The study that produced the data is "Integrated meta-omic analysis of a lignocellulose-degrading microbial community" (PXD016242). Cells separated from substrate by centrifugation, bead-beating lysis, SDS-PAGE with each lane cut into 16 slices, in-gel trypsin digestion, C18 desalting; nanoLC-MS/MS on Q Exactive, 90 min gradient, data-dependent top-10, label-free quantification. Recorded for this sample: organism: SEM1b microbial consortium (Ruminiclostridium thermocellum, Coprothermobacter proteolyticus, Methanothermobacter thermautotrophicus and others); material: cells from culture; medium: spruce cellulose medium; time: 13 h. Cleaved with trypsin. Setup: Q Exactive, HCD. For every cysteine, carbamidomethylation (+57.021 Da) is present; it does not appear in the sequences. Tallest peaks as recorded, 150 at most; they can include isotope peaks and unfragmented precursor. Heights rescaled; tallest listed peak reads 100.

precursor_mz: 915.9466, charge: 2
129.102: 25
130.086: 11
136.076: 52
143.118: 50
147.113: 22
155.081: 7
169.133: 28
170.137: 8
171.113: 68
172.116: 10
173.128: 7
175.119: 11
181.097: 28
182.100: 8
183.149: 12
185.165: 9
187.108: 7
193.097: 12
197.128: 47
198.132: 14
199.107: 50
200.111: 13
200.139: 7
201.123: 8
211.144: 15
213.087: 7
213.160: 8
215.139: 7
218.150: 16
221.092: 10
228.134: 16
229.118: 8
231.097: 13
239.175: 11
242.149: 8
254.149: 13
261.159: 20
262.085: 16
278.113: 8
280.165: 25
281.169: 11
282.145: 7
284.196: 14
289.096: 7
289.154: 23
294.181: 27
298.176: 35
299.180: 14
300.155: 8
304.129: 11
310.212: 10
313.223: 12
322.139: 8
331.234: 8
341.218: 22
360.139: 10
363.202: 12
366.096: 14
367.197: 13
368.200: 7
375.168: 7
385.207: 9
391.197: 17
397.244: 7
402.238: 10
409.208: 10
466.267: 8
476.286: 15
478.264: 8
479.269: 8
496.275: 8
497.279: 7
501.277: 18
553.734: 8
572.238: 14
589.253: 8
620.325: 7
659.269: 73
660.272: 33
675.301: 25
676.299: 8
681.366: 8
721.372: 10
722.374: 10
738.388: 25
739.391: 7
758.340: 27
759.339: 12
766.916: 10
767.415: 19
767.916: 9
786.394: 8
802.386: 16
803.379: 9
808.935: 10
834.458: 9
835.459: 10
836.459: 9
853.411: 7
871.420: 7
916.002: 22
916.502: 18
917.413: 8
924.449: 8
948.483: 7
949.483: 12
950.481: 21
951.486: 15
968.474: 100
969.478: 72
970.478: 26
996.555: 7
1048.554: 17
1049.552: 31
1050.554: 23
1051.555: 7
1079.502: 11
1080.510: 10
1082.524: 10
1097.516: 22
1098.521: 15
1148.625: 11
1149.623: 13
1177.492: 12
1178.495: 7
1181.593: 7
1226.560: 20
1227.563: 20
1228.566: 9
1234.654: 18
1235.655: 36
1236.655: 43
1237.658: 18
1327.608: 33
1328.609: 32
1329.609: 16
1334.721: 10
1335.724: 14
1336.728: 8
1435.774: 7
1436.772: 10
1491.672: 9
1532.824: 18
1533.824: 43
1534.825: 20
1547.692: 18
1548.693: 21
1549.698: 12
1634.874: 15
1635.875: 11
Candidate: GILGYTEEPLVSM[+31.9898]DFK
Est. probability: 90%
Mods: dioxidation on M13 | Elemental formula: C82H127N17O28S | Theoretical neutral mass: 1829.8757 Da | Bonds covered: 14 of 15 | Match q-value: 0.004 | Protein: Glyceraldehyde-3-phosphate dehydrogenase (gap, B5Y8H9) | Protein's organism: Coprothermobacter proteolyticus | Neutral mass: 1829.879 Da
Peak assignments:
147.11: y1 +K
294.18: y2 +F
409.21: y3 +D
572.24: y4 +M[+31.9898]
659.27: y5 +S
758.34: y6 +V
871.42: y7 +L
968.47: y8 +P
1097.52: y9 +E
1226.56: y10 +E
1327.61: y11 +T
1547.69: y13 +GY
171.11: b2 +GI
284.20: b3 +L
341.22: b4 +G
129.10: y1-H2O
130.09: y1-NH3
391.20: y3-H2O
853.41: y7-H2O
1079.50: y9-H2O
143.12: a2
313.22: a4
304.13: int GYT-H2O
310.21: int PLV
322.14: int GYT
360.14: int TEE
366.10: int SM[+31.9898]D
397.24: int PLVS
675.30: int PLVSM[+31.9898]D
136.08: immonium Y
172.12: b2 M+1
660.27: y5 M+1
676.30: int PLVSM[+31.9898]D M+1
759.34: y6 M+1
969.48: y8 M+1
970.48: y8 M+2
1080.51: y9-H2O M+1
1098.52: y9 M+1
1227.56: y10 M+1
1228.57: y10 M+2
1328.61: y11 M+1
1329.61: y11 M+2
1548.69: y13 M+1
1549.70: y13 M+2